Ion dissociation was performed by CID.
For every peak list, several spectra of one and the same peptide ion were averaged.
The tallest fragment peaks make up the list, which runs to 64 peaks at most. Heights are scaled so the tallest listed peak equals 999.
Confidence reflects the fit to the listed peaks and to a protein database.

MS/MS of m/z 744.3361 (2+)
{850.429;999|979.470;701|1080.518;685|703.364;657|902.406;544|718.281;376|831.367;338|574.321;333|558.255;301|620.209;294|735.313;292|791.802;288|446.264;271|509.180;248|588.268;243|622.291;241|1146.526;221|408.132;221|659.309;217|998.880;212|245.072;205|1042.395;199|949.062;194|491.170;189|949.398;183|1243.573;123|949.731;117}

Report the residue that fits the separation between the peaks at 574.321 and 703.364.
It works out to 129.043, which fits glutamate (E) (residue mass 129.043).

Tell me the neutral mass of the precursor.
The value is 1486.658 Da, the product of (m/z − 1.00728) and 2.

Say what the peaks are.
y7+ 850.429; y8+ 979.470; y9+ 1080.518; y6+ 703.364; y5+ 574.321; b5-H2O+ 620.209; precursor-H2O++ 735.313; y4+ 446.264; b4+ 509.180; y10++ 622.291; b3+ 408.132; b2+ 245.072; b8+ 1042.395; b4-H2O+ 491.170; y10+ 1243.573

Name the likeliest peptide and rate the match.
{"DEYTEFEQASLR": "confident"}

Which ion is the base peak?
m/z 850.429, ion y7+, the last 7 residues (FEQASLR), charge 1+.

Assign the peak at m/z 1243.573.
The ion at m/z 1243.573 is y10+, corresponding to the last 10 residues (YTEFEQASLR), charge 1+.

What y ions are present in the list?
y4, y5, y6, y7, y8, y9 and y10.